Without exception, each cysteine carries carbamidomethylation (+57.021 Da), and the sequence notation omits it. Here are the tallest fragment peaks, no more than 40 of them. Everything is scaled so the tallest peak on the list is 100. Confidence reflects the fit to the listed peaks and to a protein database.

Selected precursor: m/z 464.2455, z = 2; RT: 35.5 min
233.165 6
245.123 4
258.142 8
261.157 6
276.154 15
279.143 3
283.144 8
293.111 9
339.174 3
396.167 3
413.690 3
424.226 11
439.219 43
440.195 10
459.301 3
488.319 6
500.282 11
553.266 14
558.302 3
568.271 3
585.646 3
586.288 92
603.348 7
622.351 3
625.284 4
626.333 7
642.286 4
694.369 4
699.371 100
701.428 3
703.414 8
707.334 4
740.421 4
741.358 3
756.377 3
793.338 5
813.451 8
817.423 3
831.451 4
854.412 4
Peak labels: 276.154 (y2), 439.219 (y3), 586.288 (y4), 699.371 (y5), 258.142 (y2-H2O), 568.271 (y4-H2O), 293.111 (int(YE)), 424.226 (int(LFY)), 553.266 (int(LFYE))
Likeliest peptide: DILFYEK (0.98)
Elemental formula: C45H66N8O13
Calculated mass: 926.4749 Da
Error: +1.6 ppm
Matched intensity: 66%
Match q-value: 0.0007
Neutral mass: 926.476 Da

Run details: The origin of the sample is Flavobacterium johnsoniae. Protease for the digest: trypsin. The instrument in this experiment was timsTOF Pro.